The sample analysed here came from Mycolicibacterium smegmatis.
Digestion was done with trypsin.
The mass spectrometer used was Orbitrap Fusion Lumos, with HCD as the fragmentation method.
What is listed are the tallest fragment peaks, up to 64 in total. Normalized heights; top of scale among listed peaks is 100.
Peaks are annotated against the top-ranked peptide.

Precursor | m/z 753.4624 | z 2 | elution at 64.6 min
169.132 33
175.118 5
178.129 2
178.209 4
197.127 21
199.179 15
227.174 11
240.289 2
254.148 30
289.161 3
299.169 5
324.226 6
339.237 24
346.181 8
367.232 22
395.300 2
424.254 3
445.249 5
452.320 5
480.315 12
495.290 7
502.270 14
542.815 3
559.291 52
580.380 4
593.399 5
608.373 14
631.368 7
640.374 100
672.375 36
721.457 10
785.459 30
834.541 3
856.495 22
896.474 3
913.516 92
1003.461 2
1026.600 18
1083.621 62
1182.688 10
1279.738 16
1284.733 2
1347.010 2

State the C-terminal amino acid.
The residue is arginine (R).

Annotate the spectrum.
[(175.118, "y1"), (289.161, "y2"), (346.181, "y3"), (445.249, "y4"), (502.270, "y5"), (559.291, "y6"), (672.375, "y7"), (785.459, "y8"), (856.495, "y9"), (913.516, "y10"), (1026.600, "y11"), (1083.621, "y12"), (1182.688, "y13"), (1279.738, "y14"), (640.374, "y14++"), (227.174, "b2"), (324.226, "b3"), (480.315, "b5"), (593.399, "b6"), (721.457, "b8"), (834.541, "b9"), (199.179, "a2"), (452.320, "a5"), (169.132, "int(PV-CO)"), (197.127, "int(PV)"), (254.148, "int(PVG)"), (299.169, "int(GIGA)"), (367.232, "int(LPVG)"), (424.254, "int(PVGIG)"), (495.290, "int(PVGIGA)")]

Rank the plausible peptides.
LLPVGIGALIGGVGNR (confidence 99%)

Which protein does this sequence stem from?
EcsC protein family protein (MSMEG_5048, A0R2B0), residues 205 to 220.

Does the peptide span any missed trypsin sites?
Count: 0.

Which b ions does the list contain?
b2, b3, b5, b6, b8 and b9.

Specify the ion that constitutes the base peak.
m/z 640.374 represents y14++, namely the last 14 residues (PVGIGALIGGVGNR), charge 2+.